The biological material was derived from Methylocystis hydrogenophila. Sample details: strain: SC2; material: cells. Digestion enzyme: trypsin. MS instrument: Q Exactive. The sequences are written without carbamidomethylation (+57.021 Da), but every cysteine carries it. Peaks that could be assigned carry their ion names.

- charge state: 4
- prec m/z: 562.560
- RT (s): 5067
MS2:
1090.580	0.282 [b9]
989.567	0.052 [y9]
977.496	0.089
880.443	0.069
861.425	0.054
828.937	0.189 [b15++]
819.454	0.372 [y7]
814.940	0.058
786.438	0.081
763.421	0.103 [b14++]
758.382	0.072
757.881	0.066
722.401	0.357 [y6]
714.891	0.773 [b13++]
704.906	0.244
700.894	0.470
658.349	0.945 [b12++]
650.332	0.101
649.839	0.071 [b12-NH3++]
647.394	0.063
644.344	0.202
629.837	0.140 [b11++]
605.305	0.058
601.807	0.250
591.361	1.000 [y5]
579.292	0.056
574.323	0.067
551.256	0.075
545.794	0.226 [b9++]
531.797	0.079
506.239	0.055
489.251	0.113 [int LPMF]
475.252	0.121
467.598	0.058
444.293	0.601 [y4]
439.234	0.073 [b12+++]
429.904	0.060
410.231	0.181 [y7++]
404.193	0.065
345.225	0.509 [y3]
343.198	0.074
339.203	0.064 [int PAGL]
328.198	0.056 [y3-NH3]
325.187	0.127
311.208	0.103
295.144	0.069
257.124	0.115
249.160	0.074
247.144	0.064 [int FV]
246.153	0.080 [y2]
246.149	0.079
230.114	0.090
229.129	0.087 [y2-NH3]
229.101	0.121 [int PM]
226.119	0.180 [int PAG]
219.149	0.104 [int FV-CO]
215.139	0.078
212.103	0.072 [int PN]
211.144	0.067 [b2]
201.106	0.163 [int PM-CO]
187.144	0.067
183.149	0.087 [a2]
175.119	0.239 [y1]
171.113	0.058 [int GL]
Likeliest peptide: LPFVERPNHPAGLPMFVVAR
Posterior probability: 0.99
Intensity explained: 69%
Backbone bonds with an ion: 11 of 19
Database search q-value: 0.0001
Measured neutral mass: 2246.211 Da